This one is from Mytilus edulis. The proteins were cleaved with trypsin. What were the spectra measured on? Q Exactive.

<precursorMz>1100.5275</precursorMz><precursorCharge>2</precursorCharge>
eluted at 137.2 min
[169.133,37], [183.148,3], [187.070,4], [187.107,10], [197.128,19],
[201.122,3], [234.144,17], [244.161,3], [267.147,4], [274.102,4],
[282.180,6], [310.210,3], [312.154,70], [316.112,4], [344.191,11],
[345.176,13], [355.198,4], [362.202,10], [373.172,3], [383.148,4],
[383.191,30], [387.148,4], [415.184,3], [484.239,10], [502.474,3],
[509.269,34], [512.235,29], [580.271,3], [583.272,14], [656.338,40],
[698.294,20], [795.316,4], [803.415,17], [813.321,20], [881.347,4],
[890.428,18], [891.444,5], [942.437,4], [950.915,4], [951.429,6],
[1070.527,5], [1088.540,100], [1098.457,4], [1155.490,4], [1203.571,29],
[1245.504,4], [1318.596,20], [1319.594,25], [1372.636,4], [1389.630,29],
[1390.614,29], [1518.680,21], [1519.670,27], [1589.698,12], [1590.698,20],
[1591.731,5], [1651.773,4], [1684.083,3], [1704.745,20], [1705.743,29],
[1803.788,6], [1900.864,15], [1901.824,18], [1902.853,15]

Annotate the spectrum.
169.133 (int. PV-CO), 187.070 (int. DA), 187.107 (b2), 197.128 (int. PV), 201.122 (int. SI), 234.144 (y2), 282.180 (b3-H2O), 310.210 (int. IPV), 312.154 (int. PVD), 316.112 (int. DAE), 344.191 (y3-H2O), 345.176 (y3-NH3), 362.202 (y3), 383.191 (int. PVDA), 387.148 (int. DAEA), 415.184 (int. VDAE), 509.269 (y4), 512.235 (int. PVDAE), 580.271 (int. PTSFF), 583.272 (int. PVDAEA), 656.338 (y5), 803.415 (y6), 890.428 (y7), 942.437 (y17-NH3 2+), 950.915 (y17 2+), 1070.527 (y9-H2O), 1088.540 (y9), 1203.571 (y10), 1318.596 (y11), 1319.594 (y11 13C), 1389.630 (y12), 1518.680 (y13), 1589.698 (y14), 1590.698 (y14 13C), 1704.745 (y15), 1705.743 (y15 13C), 1803.788 (y16), 1900.864 (y17)

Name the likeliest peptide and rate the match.
1. VSIPVDAEADDPTSFFFQSK [0.99]

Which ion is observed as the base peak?
You are looking at y9 at m/z 1088.540, which corresponds to the last 9 residues (PTSFFFQSK), charge 1+.

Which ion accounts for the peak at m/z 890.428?
Assignment for m/z 890.428: y7, i.e. the last 7 residues (SFFFQSK), charge 1+.

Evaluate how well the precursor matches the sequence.
The theoretical value, m/z 1100.5259, yields a relative error of +1.5 ppm.

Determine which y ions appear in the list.
y2, y3, y4, y5, y6, y7, y9, y10, y11, y12, y13, y14, y15, y16 and y17.